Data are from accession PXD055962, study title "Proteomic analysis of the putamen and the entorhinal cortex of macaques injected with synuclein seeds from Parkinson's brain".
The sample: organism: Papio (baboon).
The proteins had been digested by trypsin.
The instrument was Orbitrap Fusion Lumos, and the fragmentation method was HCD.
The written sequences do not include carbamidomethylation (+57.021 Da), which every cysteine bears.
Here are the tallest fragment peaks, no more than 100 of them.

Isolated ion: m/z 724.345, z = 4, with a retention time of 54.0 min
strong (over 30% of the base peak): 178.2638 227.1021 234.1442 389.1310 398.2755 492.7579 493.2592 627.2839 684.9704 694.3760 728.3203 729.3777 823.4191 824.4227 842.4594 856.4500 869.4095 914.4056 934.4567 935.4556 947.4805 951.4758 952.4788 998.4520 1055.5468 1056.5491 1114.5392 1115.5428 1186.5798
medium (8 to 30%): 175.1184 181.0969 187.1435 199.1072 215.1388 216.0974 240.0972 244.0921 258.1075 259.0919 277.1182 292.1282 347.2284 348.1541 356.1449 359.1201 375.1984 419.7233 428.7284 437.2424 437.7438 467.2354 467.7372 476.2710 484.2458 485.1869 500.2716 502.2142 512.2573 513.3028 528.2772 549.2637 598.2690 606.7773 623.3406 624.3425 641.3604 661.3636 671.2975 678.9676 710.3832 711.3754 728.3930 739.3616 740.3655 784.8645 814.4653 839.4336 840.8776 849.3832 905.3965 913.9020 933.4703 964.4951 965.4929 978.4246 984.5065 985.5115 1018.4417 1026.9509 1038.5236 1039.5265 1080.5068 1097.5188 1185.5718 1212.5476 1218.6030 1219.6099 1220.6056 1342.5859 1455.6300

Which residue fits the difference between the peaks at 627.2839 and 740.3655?
That is a gap of 113.0816, so it matches leucine or isoleucine (L/I) (residue mass 113.0841).

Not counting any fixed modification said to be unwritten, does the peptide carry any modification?
Modifications to report: none.

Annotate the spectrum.
175.1184 [y1+ +R], 375.1984 [y3+ +AE], 512.2573 [y4+ +H], 627.2839 [y5+ +D], 740.3655 [y6+ +I], 869.4095 [y7+ +E], 998.4520 [y8+ +E], 1097.5188 [y9+ +V], 549.2637 [y9++], 1212.5476 [y10+ +D], 606.7773 [y10++], 671.2975 [y11++ +E], 1455.6300 [y12+ +N], 728.3203 [y12++], 784.8645 [y13++ +L], 849.3832 [y14++ +E], 913.9020 [y15++ +E], 978.4246 [y16++ +E], 1026.9509 [y17++ +P], 684.9704 [y17+++], 215.1388 [b2+ +LT], 729.3777 [b6+], 842.4594 [b7+ +I], 598.2690 [y10-NH3++], 840.8776 [y14-NH3++], 905.3965 [y15-NH3++], 1018.4417 [y17-NH3++], 187.1435 [a2+], 814.4653 [a7+], 356.1449 [internal PEE], 359.1201 [internal NED], 485.1869 [internal PEEE], 500.2716 [internal KEEI], 914.4056 [y15++ iso1]

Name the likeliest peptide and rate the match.
LTQKEEIPEEELNEDVEEIDHAER, probability 0.99

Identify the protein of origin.
Calcium-transporting ATPase (ATP2B2, A0A2I3MEJ2, Papio anubis), residues 1098 to 1121.